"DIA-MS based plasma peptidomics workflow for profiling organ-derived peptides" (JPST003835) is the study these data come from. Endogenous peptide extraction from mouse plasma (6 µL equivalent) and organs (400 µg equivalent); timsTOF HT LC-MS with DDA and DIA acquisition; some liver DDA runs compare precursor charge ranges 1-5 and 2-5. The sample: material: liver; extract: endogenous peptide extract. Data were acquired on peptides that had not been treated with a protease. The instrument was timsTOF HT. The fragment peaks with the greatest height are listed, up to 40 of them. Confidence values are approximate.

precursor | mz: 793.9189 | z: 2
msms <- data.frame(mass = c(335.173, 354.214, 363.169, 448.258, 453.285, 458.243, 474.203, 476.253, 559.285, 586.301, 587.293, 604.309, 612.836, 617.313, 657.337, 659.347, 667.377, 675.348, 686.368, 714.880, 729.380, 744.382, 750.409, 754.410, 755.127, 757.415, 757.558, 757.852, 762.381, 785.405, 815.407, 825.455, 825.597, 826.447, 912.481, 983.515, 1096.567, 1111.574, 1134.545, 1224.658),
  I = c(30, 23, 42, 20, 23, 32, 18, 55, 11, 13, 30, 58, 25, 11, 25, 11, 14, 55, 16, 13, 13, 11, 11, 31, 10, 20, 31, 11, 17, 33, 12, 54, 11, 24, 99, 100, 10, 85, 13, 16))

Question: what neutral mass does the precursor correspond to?
1585.823 Da. Working: subtract the proton mass 1.00728 from the m/z, then multiply by 2.

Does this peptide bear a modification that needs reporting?
None to report.

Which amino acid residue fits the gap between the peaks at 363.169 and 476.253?
Subtraction gives 113.084, which matches the residue mass of leucine or isoleucine (L/I) (113.084).

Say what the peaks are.
983.52 y10, 912.48 y9, 1111.57 y11, 604.31 b6, 675.35 b7, 476.25 b5, 825.46 y8, 363.17 b4, 785.41 prec-NH3^2, 458.24 b5-H2O, 754.41 y7, 335.17 a4, 657.34 b7-H2O, 612.84 y12^2, 354.21 y3, 453.29 y4, 448.26 a5, 762.38 b8, 1224.66 y12, 686.37 y13^2, 667.38 y6, 714.88 y14^2, 1134.55 b12, 586.30 b6-H2O, 815.41 b9-H2O, 750.41 y15^2

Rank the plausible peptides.
SAGFLQASASDVVVVH
P(correct): 0.99
Other contenders: n/a

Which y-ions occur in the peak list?
y3, y4, y6, y7, y8, y9, y10, y11, y12, y13, y14 and y15.

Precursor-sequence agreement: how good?
The calculated value is m/z 793.9123, and the resulting error is +8.3 ppm.

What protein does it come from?
3-ketoacyl-CoA thiolase B, peroxisomal (Acaa1b, Q8VCH0), residues 27 to 42.

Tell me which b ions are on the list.
b4, b5, b6, b7, b8 and b12.